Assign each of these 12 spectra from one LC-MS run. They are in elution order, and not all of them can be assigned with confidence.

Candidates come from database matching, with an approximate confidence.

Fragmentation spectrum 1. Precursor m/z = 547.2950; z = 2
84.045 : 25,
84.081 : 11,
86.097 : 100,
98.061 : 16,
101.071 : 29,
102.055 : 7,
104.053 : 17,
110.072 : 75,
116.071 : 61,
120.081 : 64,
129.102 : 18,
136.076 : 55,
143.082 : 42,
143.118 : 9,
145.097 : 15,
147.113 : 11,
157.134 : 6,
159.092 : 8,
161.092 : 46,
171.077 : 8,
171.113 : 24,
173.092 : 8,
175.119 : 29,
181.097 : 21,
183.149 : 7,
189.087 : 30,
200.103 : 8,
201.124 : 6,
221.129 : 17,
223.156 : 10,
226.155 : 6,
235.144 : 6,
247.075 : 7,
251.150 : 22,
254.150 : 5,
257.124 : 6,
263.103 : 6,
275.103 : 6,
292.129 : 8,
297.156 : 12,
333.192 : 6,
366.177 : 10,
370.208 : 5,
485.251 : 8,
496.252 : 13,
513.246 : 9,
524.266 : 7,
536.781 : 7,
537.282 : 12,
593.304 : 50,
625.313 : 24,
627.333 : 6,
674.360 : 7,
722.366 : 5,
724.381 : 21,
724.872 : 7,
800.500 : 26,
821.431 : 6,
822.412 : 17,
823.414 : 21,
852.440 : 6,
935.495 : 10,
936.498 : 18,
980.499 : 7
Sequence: LGAQVTFAMR
Match confidence: highly likely
Lower-ranked matches: none close
Peak annotations: 175.119: y1 +R | 524.266: y4 +FAM | 625.313: y5 +T | 724.381: y6 +V | 852.440: y7 +Q | 980.499: y9 +GA | 171.113: b2 +LG | 370.208: b4 +AQ | 143.118: a2 | 257.124: internal GAQ | 84.045: imm Q-17 | 86.097: imm L/I | 101.071: imm Q | 104.053: imm M | 120.081: imm F

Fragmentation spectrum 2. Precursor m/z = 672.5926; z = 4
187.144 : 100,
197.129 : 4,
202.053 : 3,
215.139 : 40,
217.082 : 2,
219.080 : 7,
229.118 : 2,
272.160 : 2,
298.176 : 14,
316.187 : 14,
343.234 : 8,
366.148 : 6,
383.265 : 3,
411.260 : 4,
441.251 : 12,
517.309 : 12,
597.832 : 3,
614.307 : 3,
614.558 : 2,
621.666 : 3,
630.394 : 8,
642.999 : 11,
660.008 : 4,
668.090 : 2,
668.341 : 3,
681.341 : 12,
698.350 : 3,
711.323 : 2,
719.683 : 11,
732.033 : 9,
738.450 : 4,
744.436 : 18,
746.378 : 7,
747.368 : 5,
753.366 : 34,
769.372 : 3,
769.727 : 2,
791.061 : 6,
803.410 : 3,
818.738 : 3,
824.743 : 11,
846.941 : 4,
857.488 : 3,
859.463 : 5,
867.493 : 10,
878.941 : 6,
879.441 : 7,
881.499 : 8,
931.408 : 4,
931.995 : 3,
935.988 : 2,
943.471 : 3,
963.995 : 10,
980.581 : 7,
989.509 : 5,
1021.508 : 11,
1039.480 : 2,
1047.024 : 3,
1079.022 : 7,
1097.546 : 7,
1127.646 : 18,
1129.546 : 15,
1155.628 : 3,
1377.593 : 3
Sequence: TLTITDN[Deamidated]GIGM[Oxidation]SRDEAIHNLGTIAR isolated at M+1
Match confidence: highly likely
Lower-ranked matches: none close
Peak annotations: 517.309: y5 | 630.394: y6 +L | 744.436: y7 +N | 881.499: y8 +H | 441.251: y8^2 | 597.832: y11^2 +EAI | 878.941: y16^2 | 963.995: y18^2 +GI | 642.999: y18^3 | 1021.508: y19^2 +N[Deamidated] | 681.341: y19^3 | 1079.022: y20^2 +D | 719.683: y20^3 | 1129.546: y21^2 +T | 753.366: y21^3 | 791.061: y22^3 +I | 824.743: y23^3 +T | 215.139: b2 +TL | 316.187: b3 +T | 846.941: y16-64^2 | 931.995: y18-64^2 | 989.509: y19-64^2 | 1047.024: y20-64^2 | 1097.546: y21-64^2 | 197.129: b2-18 | 298.176: b3-18 | 411.260: b4-18 | 187.144: a2 | 668.090: p-17^4 | 217.082: internal TD | 272.160: internal LGT | 668.341: p-17^4 13C | 879.441: y16^2 13C

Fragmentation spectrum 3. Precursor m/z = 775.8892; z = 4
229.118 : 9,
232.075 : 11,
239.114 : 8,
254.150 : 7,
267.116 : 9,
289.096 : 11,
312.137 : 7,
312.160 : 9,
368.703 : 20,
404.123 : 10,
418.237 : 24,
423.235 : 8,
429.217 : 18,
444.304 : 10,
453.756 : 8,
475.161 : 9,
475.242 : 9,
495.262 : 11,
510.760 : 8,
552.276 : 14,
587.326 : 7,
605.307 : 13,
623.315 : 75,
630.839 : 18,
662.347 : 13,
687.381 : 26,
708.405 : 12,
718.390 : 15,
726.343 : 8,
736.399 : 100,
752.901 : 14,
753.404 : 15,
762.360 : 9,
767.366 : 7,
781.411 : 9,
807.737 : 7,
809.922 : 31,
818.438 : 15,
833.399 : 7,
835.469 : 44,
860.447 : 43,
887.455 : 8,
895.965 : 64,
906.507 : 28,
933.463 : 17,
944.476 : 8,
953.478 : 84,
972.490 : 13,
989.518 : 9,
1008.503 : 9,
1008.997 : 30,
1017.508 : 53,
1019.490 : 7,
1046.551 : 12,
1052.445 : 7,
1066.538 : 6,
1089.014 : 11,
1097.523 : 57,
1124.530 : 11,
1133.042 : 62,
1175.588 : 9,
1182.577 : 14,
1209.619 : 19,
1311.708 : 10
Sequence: HTAIEAIVAC[Carbamidomethyl]QDATNMLSALPGFEDRLR isolated at M+1
Match confidence: almost certain
Lower-ranked matches: none close
Peak annotations: 444.304: y3 +RLR | 989.518: y8 | 495.262: y8^2 | 587.326: y10^2 +AL | 630.839: y11^2 +S | 687.381: y12^2 +L | 752.901: y13^2 +M | 809.922: y14^2 +N | 860.447: y15^2 +T | 895.965: y16^2 +A | 953.478: y17^2 +D | 1017.508: y18^2 +Q | 1097.523: y19^2 +C[Carbamidomethyl] | 1182.577: y21^2 +VA | 239.114: b2 +HT | 423.235: b4 +AI | 552.276: b5 +E | 623.315: b6 +A | 312.160: b6^2 | 736.399: b7 +I | 368.703: b7^2 | 835.469: b8 +V | 418.237: b8^2 | 906.507: b9 +A | 453.756: b9^2 | 1066.538: b10 +C[Carbamidomethyl] | 972.490: y8-17 | 887.455: y16-17^2 | 944.476: y17-18^2 | 1008.503: y18-18^2 | 1008.997: y18-17^2 | 1089.014: y19-17^2 | 605.307: b6-18 | 718.390: b7-18 | 708.405: a7 | 232.075: internal AC[Carbamidomethyl] | 289.096: internal C[Carbamidomethyl]Q | 404.123: internal C[Carbamidomethyl]QD | 475.161: internal AC[Carbamidomethyl]QD | 753.404: y13^2 13C

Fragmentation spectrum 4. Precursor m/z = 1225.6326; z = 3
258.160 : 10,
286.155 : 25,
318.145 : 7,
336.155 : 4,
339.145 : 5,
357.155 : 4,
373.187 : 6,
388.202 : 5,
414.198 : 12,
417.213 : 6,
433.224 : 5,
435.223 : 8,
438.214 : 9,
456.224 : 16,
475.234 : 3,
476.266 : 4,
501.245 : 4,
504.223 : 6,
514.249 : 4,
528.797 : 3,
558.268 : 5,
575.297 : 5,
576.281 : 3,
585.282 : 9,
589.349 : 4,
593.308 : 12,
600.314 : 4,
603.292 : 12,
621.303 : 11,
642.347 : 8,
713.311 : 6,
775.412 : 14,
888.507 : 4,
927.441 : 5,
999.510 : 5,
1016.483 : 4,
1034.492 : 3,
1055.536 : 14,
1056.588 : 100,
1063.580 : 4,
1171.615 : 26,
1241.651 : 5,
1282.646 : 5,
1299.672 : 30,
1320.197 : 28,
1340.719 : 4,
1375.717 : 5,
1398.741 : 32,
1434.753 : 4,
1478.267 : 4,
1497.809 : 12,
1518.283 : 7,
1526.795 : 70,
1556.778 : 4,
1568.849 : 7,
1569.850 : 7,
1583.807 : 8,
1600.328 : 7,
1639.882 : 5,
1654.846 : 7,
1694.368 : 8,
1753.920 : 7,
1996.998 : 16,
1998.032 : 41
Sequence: VWSTFPSTQPSDTLKPFNAAVVQDPALGEIMVAR isolated at M+2
Match confidence: about even
Lower-ranked matches: VWSTFPSTQPSDTLKPFNAAVVQDPAIGEIMVAR isolated at M+2 - less likely
Peak annotations (top candidate): 476.266: y4 | 589.349: y5 +I | 775.412: y7 +GE | 1056.588: y10 +PAL | 528.797: y10^2 | 1171.615: y11 +D | 1299.672: y12 +Q | 1398.741: y13 +V | 1497.809: y14 +V | 1568.849: y15 +A | 1639.882: y16 +A | 1753.920: y17 +N | 1998.032: y19 +PF | 1063.580: y20^2 +K | 1320.197: y25^2 | 1434.753: y27^2 +TQ | 1526.795: y29^2 +PS | 1600.328: y30^2 +F | 1694.368: y32^2 +ST | 286.155: b2 +VW | 373.187: b3 +S | 621.303: b5 +TF | 1034.492: b9 | 1282.646: y12-17 | 1375.717: y26-17^2 | 1518.283: y29-17^2 | 456.224: b4-18 | 603.292: b5-18 | 1016.483: b9-18 | 258.160: a2 | 593.308: a5 | 318.145: internal STF-18 | 336.155: internal STF | 414.198: internal PSTQ | 501.245: internal PFNAA | 514.249: internal PSDTL | 600.314: internal PFNAAV | 642.347: internal PSDTLK | 1569.850: y15 13C

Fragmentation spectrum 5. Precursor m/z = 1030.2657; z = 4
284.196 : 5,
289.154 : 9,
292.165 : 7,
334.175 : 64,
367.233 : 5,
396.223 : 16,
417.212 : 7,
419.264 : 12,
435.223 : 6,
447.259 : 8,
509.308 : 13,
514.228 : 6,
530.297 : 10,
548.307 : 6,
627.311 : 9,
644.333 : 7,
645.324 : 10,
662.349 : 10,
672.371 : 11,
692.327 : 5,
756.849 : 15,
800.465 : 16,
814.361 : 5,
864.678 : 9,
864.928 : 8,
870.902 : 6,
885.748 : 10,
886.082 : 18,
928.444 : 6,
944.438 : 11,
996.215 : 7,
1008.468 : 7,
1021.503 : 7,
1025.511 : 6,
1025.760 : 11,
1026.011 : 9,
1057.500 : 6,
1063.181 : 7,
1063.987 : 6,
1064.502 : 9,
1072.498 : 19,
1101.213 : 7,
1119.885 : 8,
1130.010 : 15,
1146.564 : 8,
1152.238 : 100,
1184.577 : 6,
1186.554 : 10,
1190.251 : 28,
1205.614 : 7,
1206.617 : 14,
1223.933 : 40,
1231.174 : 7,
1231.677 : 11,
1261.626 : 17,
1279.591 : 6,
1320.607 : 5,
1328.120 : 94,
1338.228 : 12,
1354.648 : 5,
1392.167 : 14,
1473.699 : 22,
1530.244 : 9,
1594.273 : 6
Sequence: YGLLTNPGLQIYKPWLDQQFIDELGGRAEMSEFMR isolated at M+2
Match confidence: almost certain
Lower-ranked matches: none close
Peak annotations: 692.327: y12^2 | 756.849: y13^2 +E | 814.361: y14^2 +D | 870.902: y15^2 +I | 944.438: y16^2 +F | 1008.468: y17^2 +Q | 1072.498: y18^2 +Q | 1130.010: y19^2 +D | 1186.554: y20^2 +L | 1279.591: y21^2 +W | 1328.120: y22^2 +P | 885.748: y22^3 | 1392.167: y23^2 +K | 928.444: y23^3 | 1473.699: y24^2 +Y | 1530.244: y25^2 +I | 1594.273: y26^2 +Q | 1063.181: y26^3 | 1119.885: y28^3 +GL | 1152.238: y29^3 +P | 1190.251: y30^3 +N | 1223.933: y31^3 +T | 1261.626: y32^3 +L | 334.175: b3 +YGL | 447.259: b4 +L | 548.307: b5 +T | 662.349: b6 +N | 1063.987: y18-17^2 | 530.297: b5-18 | 644.333: b6-18 | 645.324: b6-17 | 419.264: a4 | 1025.511: p-17^4 | 284.196: internal GLL | 292.165: internal YK | 396.223: internal PGLQ | 509.308: internal PGLQI | 672.371: internal PGLQIY | 886.082: y22^3 13C | 1025.760: p-17^4 13C | 1026.011: p-17^4 13C2

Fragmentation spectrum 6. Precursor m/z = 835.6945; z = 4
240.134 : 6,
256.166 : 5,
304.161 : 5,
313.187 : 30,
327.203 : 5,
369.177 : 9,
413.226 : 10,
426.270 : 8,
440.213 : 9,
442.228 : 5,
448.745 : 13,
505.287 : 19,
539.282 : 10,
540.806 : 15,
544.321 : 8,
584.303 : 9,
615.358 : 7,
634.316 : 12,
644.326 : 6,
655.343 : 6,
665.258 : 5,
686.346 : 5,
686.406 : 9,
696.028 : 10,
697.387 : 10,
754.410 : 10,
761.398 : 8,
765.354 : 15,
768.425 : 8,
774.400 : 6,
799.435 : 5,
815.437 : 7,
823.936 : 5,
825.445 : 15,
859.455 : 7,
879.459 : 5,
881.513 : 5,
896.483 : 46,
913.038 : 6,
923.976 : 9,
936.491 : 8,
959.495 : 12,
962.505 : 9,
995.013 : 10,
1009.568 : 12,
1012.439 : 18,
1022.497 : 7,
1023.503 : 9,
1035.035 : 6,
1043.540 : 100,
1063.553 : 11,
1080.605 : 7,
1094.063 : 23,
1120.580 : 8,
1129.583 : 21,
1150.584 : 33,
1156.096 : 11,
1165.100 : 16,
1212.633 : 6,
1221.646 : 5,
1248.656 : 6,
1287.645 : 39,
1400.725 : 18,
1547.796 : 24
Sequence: AQIIEQAAALAATPAAEAVFLHSTFEAAAQVAR isolated at M+2
Match confidence: almost certain
Lower-ranked matches: none close
Peak annotations: 544.321: y5 | 615.358: y6 +A | 815.437: y8 +EA | 962.505: y9 +F | 1063.553: y10 +T | 1150.584: y11 +S | 1287.645: y12 +H | 644.326: y12^2 | 1400.725: y13 +L | 1547.796: y14 +F | 774.400: y14^2 | 823.936: y15^2 +V | 859.455: y16^2 +A | 923.976: y17^2 +E | 959.495: y18^2 +A | 995.013: y19^2 +A | 1043.540: y20^2 +P | 696.028: y20^3 | 1094.063: y21^2 +T | 1129.583: y22^2 +A | 1165.100: y23^2 +A | 1221.646: y24^2 +L | 313.187: b3 +AQI | 426.270: b4 +I | 754.410: b7 +EQA | 825.445: b8 +A | 896.483: b9 +A | 1009.568: b10 +L | 1080.605: b11 +A | 1035.035: y20-17^2 | 1120.580: y22-18^2 | 1156.096: y23-18^2 | 1212.633: y24-18^2 | 1248.656: y25-17^2 | 879.459: b9-17 | 240.134: internal PAA | 256.166: internal AAL | 327.203: internal AAAL | 369.177: internal PAAE | 440.213: internal PAAEA | 442.228: internal IEQA | 539.282: internal PAAEAV

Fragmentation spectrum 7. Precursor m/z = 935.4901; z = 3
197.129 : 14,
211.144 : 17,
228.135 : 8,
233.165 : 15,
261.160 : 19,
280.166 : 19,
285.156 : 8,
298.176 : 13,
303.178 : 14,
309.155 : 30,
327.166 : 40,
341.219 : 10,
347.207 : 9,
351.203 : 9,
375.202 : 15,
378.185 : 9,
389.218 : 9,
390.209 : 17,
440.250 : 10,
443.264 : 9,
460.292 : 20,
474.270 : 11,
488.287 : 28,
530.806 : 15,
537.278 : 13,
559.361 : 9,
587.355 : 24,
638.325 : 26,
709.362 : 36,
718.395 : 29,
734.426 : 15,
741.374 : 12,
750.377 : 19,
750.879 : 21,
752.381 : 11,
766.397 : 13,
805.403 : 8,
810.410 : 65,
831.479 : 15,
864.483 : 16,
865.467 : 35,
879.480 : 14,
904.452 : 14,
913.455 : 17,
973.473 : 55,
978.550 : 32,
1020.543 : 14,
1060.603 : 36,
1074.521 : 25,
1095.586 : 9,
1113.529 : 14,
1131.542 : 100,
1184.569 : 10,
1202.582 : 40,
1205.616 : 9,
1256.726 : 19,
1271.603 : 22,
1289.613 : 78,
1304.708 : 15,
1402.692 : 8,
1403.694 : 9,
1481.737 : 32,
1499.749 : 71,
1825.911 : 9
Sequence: LFAGVVFMLPTQPLSAGTYTATFSGAR isolated at M+1
Match confidence: almost certain
Lower-ranked matches: none close
Peak annotations: 303.178: y3 +GAR | 390.209: y4 +S | 537.278: y5 +F | 638.325: y6 +T | 709.362: y7 +A | 810.410: y8 +T | 973.473: y9 +Y | 1074.521: y10 +T | 1131.542: y11 +G | 1202.582: y12 +A | 1289.613: y13 +S | 1402.692: y14 +L | 1499.749: y15 +P | 750.377: y15^2 | 1825.911: y18 +PTQ | 913.455: y18^2 | 261.160: b2 +LF | 389.218: b4 +AG | 488.287: b5 +V | 587.355: b6 +V | 734.426: b7 +F | 865.467: b8 +M | 978.550: b9 +L | 1304.708: b12 +PTQ | 1113.529: y11-18 | 1184.569: y12-18 | 1271.603: y13-18 | 1481.737: y15-18 | 741.374: y15-18^2 | 805.403: y16-18^2 | 904.452: y18-18^2 | 233.165: a2 | 460.292: a5 | 559.361: a6 | 211.144: internal LP | 228.135: internal AGV | 280.166: internal PLS-18 | 298.176: internal PLS | 309.155: internal PTQ-18 | 327.166: internal PTQ | 375.202: internal FAGV | 378.185: internal VFM | 440.250: internal LPTQ | 750.879: y15^2 13C | 1403.694: y14 13C

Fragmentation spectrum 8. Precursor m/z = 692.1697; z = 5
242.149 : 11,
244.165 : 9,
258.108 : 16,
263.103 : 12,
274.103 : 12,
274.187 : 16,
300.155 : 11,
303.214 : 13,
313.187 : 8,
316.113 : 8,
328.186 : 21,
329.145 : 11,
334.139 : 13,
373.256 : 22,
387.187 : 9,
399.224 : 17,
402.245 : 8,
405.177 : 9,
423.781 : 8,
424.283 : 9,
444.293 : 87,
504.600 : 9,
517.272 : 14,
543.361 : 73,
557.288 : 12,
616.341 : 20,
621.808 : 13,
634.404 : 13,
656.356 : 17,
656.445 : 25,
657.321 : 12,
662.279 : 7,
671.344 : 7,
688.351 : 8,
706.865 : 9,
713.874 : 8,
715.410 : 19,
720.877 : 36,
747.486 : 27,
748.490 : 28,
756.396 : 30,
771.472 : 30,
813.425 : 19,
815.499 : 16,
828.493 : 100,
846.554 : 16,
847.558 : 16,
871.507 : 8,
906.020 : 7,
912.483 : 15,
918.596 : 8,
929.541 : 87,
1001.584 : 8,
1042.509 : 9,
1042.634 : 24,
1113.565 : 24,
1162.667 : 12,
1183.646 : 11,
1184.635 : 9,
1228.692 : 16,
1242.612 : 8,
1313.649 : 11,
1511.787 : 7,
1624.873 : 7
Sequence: VVEAPVRVFDAQEALQAAFDAGELTGDLVAVVR isolated at M+1
Match confidence: almost certain
Lower-ranked matches: none close
Peak annotations: 274.187: y2 +VR | 373.256: y3 +V | 444.293: y4 +A | 543.361: y5 +V | 656.445: y6 +L | 771.472: y7 +D | 828.493: y8 +G | 929.541: y9 +T | 1042.634: y10 +L | 1228.692: y12 +GE | 328.186: b3 +VVE | 399.224: b4 +A | 1183.646: b11 | 656.356: b12^2 +Q | 720.877: b13^2 +E | 1511.787: b14 +A | 756.396: b14^2 | 1624.873: b15 +L | 912.483: b17^2 +QA | 242.149: internal LQ | 258.108: internal QE | 263.103: internal FD | 274.103: internal TGD | 300.155: internal VEA | 313.187: internal ALQ | 329.145: internal AQE | 334.139: internal FDA | 387.187: internal LTGD | 405.177: internal AAFD

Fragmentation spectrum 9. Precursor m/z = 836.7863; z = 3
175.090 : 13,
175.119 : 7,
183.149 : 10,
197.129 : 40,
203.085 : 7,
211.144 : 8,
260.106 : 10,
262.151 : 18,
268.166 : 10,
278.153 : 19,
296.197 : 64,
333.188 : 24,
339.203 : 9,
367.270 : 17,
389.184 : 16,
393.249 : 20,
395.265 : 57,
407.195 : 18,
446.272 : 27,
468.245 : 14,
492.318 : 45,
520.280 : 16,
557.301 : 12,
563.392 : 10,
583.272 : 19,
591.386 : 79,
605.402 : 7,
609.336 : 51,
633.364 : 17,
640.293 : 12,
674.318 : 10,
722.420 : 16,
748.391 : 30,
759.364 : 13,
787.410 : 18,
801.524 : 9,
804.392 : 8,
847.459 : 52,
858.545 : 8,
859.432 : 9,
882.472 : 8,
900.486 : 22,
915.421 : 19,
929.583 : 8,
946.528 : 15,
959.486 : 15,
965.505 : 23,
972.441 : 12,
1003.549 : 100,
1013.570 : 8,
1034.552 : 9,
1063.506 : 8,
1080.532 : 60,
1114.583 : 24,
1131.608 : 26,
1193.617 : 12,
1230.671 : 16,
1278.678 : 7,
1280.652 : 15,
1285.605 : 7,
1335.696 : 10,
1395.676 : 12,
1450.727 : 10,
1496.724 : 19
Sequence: PVPVVVPIGAEDGFQGVVDLLEMK
Match confidence: almost certain
Lower-ranked matches: none close
Peak annotations: 278.153: y2 +MK | 407.195: y3 +E | 520.280: y4 +L | 633.364: y5 +L | 748.391: y6 +D | 847.459: y7 +V | 946.528: y8 +V | 1003.549: y9 +G | 1131.608: y10 +Q | 1278.678: y11 +F | 1335.696: y12 +G | 1450.727: y13 +D | 959.486: y18^2 | 197.129: b2 +PV | 393.249: b4 +PV | 492.318: b5 +V | 591.386: b6 +V | 801.524: b8 +PI | 858.545: b9 +G | 929.583: b10 +A | 1230.671: b13 +EDG | 389.184: y3-18 | 1114.583: y10-17 | 557.301: y10-18^2 | 563.392: a6 | 183.149: internal PI-28 | 211.144: internal PI | 268.166: internal PIG | 296.197: internal VPV | 339.203: internal PIGA | 395.265: internal VPVV | 468.245: internal PIGAE | 583.272: internal PIGAED | 605.402: internal PVVVPI

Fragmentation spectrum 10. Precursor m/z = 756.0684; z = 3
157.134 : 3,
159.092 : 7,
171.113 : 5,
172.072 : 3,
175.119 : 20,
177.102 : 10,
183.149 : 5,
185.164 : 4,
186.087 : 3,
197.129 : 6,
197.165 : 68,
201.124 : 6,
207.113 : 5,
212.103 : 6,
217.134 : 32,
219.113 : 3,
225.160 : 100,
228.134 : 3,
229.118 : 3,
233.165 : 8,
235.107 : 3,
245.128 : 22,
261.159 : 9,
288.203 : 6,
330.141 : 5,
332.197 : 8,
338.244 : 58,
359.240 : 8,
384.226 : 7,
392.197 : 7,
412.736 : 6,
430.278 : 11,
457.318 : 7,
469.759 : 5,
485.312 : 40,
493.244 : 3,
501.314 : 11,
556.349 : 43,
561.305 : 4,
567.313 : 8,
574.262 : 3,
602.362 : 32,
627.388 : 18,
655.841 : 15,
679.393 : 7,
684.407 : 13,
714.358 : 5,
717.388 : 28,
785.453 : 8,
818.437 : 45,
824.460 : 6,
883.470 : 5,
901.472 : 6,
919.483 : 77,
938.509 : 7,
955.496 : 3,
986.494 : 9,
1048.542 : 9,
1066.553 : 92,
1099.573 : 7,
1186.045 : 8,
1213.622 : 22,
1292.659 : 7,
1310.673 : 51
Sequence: [Delta:H(2)C(2)]-VVIFAAGTGNPFFTTDTAAALR
Match confidence: highly likely
Lower-ranked matches: none close
Peak annotations: 175.119: y1 +R | 288.203: y2 +L | 359.240: y3 +A | 430.278: y4 +A | 501.314: y5 +A | 602.362: y6 +T | 717.388: y7 +D | 818.437: y8 +T | 919.483: y9 +T | 1066.553: y10 +F | 1213.622: y11 +F | 1310.673: y12 +P | 655.841: y12^2 | 225.160: b2 +[Delta:H(2)C(2)]-VV | 338.244: b3 +I | 485.312: b4 +F | 556.349: b5 +A | 627.388: b6 +A | 684.407: b7 +G | 785.453: b8 +T | 901.472: y9-18 | 1048.542: y10-18 | 1292.659: y12-18 | 824.460: b9-18 | 938.509: b10-18 | 197.165: a2 | 457.318: a4 | 172.072: internal GN | 212.103: internal NP | 217.134: internal PF-28 | 219.113: internal FA | 233.165: internal IF-28 | 245.128: internal PF | 261.159: internal IF | 330.141: internal GTGN | 332.197: internal IFA | 392.197: internal PFF | 493.244: internal PFFT

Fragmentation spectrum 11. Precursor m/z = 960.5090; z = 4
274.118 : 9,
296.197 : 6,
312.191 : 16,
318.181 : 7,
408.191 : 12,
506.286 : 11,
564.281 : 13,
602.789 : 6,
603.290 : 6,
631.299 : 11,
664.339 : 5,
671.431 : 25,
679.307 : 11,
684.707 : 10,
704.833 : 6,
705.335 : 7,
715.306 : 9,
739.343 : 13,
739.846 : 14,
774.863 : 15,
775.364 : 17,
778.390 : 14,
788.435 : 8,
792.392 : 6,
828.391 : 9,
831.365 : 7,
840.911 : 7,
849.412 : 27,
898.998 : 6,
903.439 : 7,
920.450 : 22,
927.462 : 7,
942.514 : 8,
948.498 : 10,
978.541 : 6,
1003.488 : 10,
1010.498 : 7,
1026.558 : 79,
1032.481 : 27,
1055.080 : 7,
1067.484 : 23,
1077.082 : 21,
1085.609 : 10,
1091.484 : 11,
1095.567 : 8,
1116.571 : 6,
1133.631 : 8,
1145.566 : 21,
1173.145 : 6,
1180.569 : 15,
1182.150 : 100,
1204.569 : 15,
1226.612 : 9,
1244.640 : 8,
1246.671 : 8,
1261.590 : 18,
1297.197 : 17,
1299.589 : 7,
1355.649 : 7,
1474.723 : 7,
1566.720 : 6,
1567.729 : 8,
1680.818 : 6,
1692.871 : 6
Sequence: FGLPC[Carbamidomethyl]GGTIELVTEPLTPASGIAELLDAVEN[Deamidated]GRLVAR isolated at M+2
Match confidence: more likely than not
Lower-ranked matches: none close
Peak annotations: 671.431: y6 | 1085.609: y10 | 898.998: y17^2 | 942.514: y18^2 +S | 1026.558: y20^2 +PA | 684.707: y20^3 | 1077.082: y21^2 +T | 1133.631: y22^2 +L | 1182.150: y23^2 +P | 788.435: y23^3 | 1246.671: y24^2 +E | 1297.197: y25^2 +T | 318.181: b3 +FGL | 903.439: b9 | 1032.481: b10 +E | 1145.566: b11 +L | 1244.640: b12 +V | 1474.723: b14 +TE | 1173.145: y23-18^2 | 312.191: internal PLT

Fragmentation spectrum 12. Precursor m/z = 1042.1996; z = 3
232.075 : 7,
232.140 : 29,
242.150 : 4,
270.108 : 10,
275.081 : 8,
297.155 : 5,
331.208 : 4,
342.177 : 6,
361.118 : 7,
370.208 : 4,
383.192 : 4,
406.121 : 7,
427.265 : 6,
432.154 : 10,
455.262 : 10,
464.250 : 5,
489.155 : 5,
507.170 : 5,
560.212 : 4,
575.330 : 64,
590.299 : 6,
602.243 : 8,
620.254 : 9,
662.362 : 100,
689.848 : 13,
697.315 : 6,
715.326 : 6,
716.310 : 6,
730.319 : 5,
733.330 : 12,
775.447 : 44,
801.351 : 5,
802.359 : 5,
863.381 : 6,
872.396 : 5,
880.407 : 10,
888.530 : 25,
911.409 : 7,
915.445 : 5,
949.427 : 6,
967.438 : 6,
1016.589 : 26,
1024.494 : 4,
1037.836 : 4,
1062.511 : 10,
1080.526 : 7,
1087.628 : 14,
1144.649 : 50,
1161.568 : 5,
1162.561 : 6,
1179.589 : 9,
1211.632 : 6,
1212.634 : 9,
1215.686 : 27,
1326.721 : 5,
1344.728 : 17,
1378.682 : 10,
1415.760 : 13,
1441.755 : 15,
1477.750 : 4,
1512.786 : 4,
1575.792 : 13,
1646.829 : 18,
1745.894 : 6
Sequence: C[Carbamidomethyl]NMTLLFSLVQAVAC[Carbamidomethyl]AEAGAQLISPFVGR isolated at M+1
Match confidence: almost certain
Lower-ranked matches: none close
Peak annotations: 232.140: y2 +GR | 331.208: y3 +V | 575.330: y5 +PF | 662.362: y6 +S | 775.447: y7 +I | 888.530: y8 +L | 1016.589: y9 +Q | 1087.628: y10 +A | 1144.649: y11 +G | 1215.686: y12 +A | 1344.728: y13 +E | 1415.760: y14 +A | 1575.792: y15 +C[Carbamidomethyl] | 1646.829: y16 +A | 1745.894: y17 +V | 275.081: b2 +C[Carbamidomethyl]N | 406.121: b3 +M | 507.170: b4 +T | 620.254: b5 +L | 880.407: b7 +LF | 967.438: b8 +S | 1080.526: b9 +L | 1179.589: b10 +V | 1378.682: b12 +QA | 1477.750: b13 +V | 1326.721: y13-18 | 489.155: b4-18 | 602.243: b5-18 | 715.326: b6-18 | 716.310: b6-17 | 863.381: b7-17 | 949.427: b8-18 | 1062.511: b9-18 | 1162.561: b10-17 | 232.075: internal AC[Carbamidomethyl] | 242.150: internal QL | 361.118: internal C[Carbamidomethyl]AE | 370.208: internal QAVA | 432.154: internal AC[Carbamidomethyl]AE

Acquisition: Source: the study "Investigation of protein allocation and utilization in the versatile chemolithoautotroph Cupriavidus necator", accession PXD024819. Sample origin: Cupriavidus necator H16. The study asks how the chemolithoautotroph Cupriavidus necator H16 allocates its proteome across growth conditions. Cells were grown in chemostats limited by fructose, formate, succinate or ammonium, with the dilution (growth) rate raised stepwise from 0.05 to 0.25 per hour. Steady-state proteomes were quantified label-free and used to constrain a resource balance analysis model. Bead-beating lysis in urea/TEAB, DTT reduction, chloroacetamide alkylation, Lys-C and trypsin digestion, SPE cleanup; nanoLC C18 (50 cm) 90 min gradient on Q Exactive HF, data-dependent top-8 acquisition, label-free. Conditions of this sample: strain: H16 (DSM 428); genome: GCA_000009285.2; material: whole cells; setting: chemostat steady state; medium: minimal medium, ammonium limitation (fructose carbon source); dilution rate: 0.20 per hour. Protein cleavage by trypsin. Instrument = Q Exactive HF; fragmentation = HCD.